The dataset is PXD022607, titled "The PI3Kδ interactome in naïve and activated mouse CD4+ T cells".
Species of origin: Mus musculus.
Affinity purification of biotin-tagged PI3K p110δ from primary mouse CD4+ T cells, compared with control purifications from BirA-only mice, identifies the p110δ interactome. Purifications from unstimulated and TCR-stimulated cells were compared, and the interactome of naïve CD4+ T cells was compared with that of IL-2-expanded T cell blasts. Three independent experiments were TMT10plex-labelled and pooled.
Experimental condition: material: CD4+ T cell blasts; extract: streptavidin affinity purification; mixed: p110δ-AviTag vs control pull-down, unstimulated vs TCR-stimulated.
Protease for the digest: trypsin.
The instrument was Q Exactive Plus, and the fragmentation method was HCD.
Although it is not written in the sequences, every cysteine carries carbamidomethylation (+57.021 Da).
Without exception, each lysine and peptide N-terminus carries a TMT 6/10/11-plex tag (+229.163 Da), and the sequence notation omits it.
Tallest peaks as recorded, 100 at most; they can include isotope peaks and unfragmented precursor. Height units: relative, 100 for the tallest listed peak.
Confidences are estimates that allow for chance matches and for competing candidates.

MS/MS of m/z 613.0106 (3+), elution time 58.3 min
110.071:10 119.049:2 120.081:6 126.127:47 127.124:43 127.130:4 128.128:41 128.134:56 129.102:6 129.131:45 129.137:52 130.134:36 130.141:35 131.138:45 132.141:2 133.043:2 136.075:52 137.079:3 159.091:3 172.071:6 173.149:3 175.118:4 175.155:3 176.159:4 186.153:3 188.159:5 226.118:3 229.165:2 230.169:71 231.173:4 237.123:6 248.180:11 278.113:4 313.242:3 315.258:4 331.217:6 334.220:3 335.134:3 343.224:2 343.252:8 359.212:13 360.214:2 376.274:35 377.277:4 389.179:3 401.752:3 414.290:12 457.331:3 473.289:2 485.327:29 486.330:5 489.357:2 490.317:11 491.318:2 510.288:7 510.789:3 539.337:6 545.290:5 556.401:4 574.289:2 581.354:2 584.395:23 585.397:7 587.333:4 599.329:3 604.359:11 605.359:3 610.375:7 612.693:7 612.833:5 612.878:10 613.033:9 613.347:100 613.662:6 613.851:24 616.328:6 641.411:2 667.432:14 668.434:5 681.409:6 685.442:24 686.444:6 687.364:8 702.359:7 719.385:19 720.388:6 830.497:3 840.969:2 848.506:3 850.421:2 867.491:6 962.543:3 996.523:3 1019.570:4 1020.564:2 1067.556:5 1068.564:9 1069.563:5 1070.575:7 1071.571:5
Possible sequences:
1) LAAVTYNGVDNNK, very high
Modified residues: only the fixed ones
Share of listed intensity explained: 68%
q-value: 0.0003
Protein: Septin-7 (Septin7, O55131)
Protein positions: 313-325
Taxon: Mus musculus
Precursor neutral mass: 1836.010 Da
Annotation:
reporter	126.127
reporter	127.124
reporter	127.130
reporter	128.128
reporter	128.134
reporter	129.131
reporter	129.137
reporter	130.134
reporter	130.141
reporter	131.138
reporter iso1	132.141
imm(Y)	136.075
imm(Y) iso1	137.079
internal-NG	172.071
tag ion	230.169
tag ion iso1	231.173
internal-YN	278.113
a1	315.258
internal-YNG	335.134
b1	343.252
y1	376.274
y1 iso1	377.277
b2	414.290
a3	457.331
y2-17	473.289
b3	485.327
b3 iso1	486.330
y2	490.317
y2 iso1	491.318
a4	556.401
b4	584.395
b4 iso1	585.397
y3-17	587.333
y3	604.359
y3 iso1	605.359
b5-18	667.432
b5-18 iso1	668.434
b5	685.442
b5 iso1	686.444
y4-17	702.359
y4	719.385
y4 iso1	720.388
b6-18	830.497
b6	848.506
b7	962.543
b8	1019.570